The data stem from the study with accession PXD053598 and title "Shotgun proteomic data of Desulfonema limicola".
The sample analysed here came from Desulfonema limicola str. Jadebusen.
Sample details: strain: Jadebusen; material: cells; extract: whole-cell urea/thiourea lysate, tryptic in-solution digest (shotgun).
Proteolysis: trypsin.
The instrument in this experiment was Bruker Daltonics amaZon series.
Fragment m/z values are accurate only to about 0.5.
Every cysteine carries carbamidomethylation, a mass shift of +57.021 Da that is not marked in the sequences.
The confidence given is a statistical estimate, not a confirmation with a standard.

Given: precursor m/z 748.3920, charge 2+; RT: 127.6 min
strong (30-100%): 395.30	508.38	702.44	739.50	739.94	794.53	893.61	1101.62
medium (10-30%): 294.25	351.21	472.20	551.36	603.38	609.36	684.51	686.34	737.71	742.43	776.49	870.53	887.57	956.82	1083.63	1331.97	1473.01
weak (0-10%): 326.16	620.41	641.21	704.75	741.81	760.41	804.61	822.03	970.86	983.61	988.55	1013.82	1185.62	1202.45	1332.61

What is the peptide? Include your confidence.
NLDEMVGQTLTFK
P(correct): 99%

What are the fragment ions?
y2 (294.25), b3-NH3 (326.16), y3 (395.30), b4 (472.20), y4 (508.38), b5 (603.38), y5 (609.36), b6 (702.44), parent-H2O²⁺ (739.50), b7-NH3 (742.43), y7-H2O (776.49), y7 (794.53), b8-NH3 (870.53), b8 (887.57), y8 (893.61), b9 (988.55), b10-H2O (1083.63), b10 (1101.62), b11-NH3 (1185.62), b12-NH3 (1332.61)